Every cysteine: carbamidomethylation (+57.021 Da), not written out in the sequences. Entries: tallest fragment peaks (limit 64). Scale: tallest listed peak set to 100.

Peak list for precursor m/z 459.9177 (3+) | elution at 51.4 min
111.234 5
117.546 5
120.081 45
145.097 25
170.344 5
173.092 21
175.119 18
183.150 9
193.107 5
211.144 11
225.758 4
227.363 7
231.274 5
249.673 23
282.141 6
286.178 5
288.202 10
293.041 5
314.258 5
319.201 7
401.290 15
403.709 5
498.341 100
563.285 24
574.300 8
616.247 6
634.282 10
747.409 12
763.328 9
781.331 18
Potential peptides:
- KESSDSFVPLLR	0.99
Molecular formula: C61H100N16O20
Calculated monoisotopic mass: 1376.7300 Da
Mass error: +0.9 ppm
Intensity explained: 65%
Bonds covered: 6 of 11
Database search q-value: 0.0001
From protein: Polypeptide N-acetylgalactosaminyltransferase 12 (GALNT12, Q8IXK2)
Location: 553-564
Organism: Homo sapiens
Neutral mass: 1376.731 Da
Residues the ladder does not order: K1-S3, S4-F7
Marked peaks:
immonium F	120.081
b3++	173.092
y1	175.119
int PL-CO	183.150
int PL	211.144
y4++	249.673
y2	288.202
y3	401.290
y4	498.341
b7-H2O	763.328
b7	781.331

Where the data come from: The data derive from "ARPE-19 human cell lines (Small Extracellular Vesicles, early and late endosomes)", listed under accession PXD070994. Taxon: Homo sapiens. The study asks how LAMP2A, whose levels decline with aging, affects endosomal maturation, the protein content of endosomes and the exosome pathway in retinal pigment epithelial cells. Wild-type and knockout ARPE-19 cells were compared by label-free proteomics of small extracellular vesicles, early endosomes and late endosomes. Sample details: strain: ARPE-19; material: late endosomes; genotype: wild type. The proteins underwent trypsin digestion. Tandem mass spectra were obtained on Q Exactive HF.